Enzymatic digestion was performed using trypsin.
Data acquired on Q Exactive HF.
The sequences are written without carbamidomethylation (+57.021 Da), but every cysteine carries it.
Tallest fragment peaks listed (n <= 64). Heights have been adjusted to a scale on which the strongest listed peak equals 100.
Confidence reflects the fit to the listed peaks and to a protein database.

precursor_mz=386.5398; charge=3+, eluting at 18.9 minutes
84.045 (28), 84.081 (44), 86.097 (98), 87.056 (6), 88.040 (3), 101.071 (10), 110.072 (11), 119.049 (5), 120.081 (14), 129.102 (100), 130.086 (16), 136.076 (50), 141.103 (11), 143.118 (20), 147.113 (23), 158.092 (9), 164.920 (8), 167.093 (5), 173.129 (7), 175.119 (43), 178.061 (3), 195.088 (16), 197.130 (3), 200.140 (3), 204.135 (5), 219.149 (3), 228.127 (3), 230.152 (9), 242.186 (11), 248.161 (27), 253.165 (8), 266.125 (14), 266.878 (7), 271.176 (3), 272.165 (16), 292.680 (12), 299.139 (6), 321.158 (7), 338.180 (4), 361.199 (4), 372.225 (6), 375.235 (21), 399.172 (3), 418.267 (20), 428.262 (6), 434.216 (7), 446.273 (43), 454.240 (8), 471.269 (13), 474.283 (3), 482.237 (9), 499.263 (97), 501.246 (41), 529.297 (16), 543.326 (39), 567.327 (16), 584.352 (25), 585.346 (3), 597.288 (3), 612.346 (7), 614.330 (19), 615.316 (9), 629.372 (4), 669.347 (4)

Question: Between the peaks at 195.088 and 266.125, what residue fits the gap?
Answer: The distance between the peaks is 71.037, which fits the residue mass of alanine (A), 71.037.

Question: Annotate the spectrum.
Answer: 86.097 [imm. L/I]; 110.072 [imm. H]; 136.076 [imm. Y]; 158.092 [y1-NH3]; 167.093 [a2]; 175.119 [y1]; 195.088 [b2]; 266.125 [b3]; 271.176 [y2-NH3]; 272.165 [y5(2+)]; 375.235 [y3]; 428.262 [y4-H2O]; 434.216 [b5-H2O]; 446.273 [y4]; 543.326 [y5]

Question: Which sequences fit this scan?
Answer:
1. GHAVSYPASIR - 99%